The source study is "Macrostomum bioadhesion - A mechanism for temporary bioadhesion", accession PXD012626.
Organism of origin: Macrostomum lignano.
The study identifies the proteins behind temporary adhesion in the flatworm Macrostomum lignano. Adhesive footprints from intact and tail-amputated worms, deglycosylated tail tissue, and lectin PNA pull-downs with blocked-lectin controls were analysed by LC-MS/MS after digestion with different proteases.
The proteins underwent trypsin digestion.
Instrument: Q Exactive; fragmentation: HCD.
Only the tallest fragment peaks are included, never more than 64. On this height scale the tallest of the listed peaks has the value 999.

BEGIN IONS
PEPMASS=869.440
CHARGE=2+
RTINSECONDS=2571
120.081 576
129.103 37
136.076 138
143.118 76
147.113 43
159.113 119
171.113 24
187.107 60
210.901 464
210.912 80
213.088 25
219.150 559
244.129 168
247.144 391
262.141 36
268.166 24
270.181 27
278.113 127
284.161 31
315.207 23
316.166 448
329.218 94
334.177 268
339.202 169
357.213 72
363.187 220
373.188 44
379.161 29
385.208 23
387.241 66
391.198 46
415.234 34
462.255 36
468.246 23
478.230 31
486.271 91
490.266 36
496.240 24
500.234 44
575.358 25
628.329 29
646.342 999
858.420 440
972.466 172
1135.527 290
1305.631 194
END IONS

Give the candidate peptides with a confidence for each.
FVSVGIYNPDPSVTDK, 99%

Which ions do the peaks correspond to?
120.081 immonium F; 129.103 y1-H2O+; 136.076 immonium Y; 143.118 internal GI-CO; 147.113 y1+; 159.113 internal VS-CO; 171.113 internal GI; 187.107 internal VS; 213.088 internal PD; 219.150 a2+; 244.129 y2-H2O+; 247.144 b2+; 262.141 y2+; 270.181 internal VGI; 278.113 internal YN; 284.161 internal PSV; 316.166 b3-H2O+; 334.177 b3+; 357.213 internal SVGI; 363.187 y3+; 385.208 internal PSVT; 391.198 internal IYN; 415.234 b4-H2O+; 462.255 y4+; 490.266 b5+; 496.240 internal PDPSV; 500.234 internal PSVTD; 628.329 y6-H2O+; 646.342 y6+; 858.420 y8+; 972.466 y9+; 1135.527 y10+; 1305.631 y12+

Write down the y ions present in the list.
y1, y2, y3, y4, y6, y8, y9, y10 and y12.

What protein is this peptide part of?
VWFA domain-containing protein (A0A1I8JFZ9), residues 683 to 698; number of other genes with the same peptide: 12.